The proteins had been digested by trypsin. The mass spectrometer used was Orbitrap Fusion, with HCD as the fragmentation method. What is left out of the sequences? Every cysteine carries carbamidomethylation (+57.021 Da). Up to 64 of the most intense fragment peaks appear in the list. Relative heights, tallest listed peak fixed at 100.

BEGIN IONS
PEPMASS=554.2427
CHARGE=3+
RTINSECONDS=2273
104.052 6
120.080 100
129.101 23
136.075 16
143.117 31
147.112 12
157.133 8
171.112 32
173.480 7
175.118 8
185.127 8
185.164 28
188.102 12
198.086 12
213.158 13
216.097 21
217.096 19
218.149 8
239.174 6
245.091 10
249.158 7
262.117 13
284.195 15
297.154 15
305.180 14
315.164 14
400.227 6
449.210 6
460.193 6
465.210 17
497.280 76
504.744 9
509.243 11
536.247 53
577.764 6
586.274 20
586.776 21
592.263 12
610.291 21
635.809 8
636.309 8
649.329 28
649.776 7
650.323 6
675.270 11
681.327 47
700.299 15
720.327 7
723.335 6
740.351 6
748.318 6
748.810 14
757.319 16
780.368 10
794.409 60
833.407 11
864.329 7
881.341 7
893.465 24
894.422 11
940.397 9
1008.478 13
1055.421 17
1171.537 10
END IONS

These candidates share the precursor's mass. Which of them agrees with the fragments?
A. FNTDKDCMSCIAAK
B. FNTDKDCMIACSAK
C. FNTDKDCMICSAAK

FNTDKDCMIACSAK, option B. Matching b and y ions: 12 for A, 15 for B and 13 for C.

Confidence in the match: near certain, 99%
Ion assignments: 147.11 (y1 +K); 218.15 (y2 +A); 305.18 (y3 +S); 465.21 (y4 +C); 536.25 (y5 +A); 649.33 (y6 +I); 780.37 (y7 +M); 940.40 (y8 +C); 1055.42 (y9 +D); 592.26 (y10 2+ +K); 649.78 (y11 2+ +D); 700.30 (y12 2+ +T); 757.32 (y13 2+ +N); 262.12 (b2 +FN); 881.34 (b7); 129.10 (y1-H2O); 748.32 (y13-H2O 2+); 245.09 (b2-NH3); 104.05 (M immonium); 120.08 (F immonium)